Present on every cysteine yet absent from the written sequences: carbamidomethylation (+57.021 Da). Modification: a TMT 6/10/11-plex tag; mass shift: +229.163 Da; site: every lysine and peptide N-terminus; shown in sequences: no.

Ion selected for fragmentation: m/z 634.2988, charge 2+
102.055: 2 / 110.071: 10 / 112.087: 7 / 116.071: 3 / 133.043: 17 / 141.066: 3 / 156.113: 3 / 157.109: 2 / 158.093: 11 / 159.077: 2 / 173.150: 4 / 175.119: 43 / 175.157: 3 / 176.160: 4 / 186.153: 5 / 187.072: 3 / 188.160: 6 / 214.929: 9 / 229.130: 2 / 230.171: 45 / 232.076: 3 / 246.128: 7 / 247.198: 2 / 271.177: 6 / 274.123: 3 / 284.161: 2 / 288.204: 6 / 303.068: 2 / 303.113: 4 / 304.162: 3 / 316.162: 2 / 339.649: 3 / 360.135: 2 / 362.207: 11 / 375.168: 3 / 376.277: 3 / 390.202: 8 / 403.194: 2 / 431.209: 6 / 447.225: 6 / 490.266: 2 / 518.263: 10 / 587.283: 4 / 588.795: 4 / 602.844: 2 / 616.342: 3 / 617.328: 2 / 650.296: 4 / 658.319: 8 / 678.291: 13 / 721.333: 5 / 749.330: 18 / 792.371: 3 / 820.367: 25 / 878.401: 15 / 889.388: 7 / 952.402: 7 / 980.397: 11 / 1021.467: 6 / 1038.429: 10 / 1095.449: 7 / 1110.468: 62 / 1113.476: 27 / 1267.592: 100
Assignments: y1 = 175.119, y2 = 288.204, y8 = 878.401, b1 = 390.202, b2 = 447.225, b3 = 518.263, b4 = 678.291, b5 = 749.330, b6 = 820.367, b7 = 980.397, y1-H2O = 157.109, y1-NH3 = 158.093, y2-NH3 = 271.177, y3-NH3 = 431.209, a1 = 362.207, a3 = 490.266, a4 = 650.296, a5 = 721.333, a6 = 792.371, a7 = 952.402, precursor = 1267.592, internal ACA = 303.113, internal GACA = 360.135, Imm-R-NH3 = 112.087, Imm-C(cam) = 133.043, tag ion = 230.171
Suggested sequence: CGACAACLR (near certain, 99%)
Modifications: only the fixed ones | Precursor error: -0.3 ppm | Share of listed intensity explained: 62% | Bonds covered: 8 of 8 | Organism: Homo sapiens | Stretches of unproven order: none

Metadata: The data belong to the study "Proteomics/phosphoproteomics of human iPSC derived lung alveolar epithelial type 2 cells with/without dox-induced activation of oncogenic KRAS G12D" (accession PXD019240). The sample was obtained from Homo sapiens. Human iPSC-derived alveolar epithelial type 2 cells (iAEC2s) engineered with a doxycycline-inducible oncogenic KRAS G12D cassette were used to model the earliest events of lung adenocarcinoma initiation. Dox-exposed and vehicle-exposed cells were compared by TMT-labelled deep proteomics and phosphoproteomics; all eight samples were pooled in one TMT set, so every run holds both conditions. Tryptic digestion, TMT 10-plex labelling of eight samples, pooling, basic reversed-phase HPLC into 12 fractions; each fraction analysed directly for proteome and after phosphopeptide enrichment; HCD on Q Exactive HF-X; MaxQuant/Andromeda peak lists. Sample conditions: strain: iPSC line with NKX2-1 GFP and SFTPC tdTomato reporters; material: iPSC-derived alveolar epithelial type 2 cells; genotype: doxycycline-inducible KRAS G12D in AAVS1; extract: whole proteome; tmt mix: doxycycline vs vehicle. Enzyme: trypsin. Instrument | Q Exactive HF-X. Peaks come from MaxQuant's processed lists, in which most multiply charged fragments are given as 1+.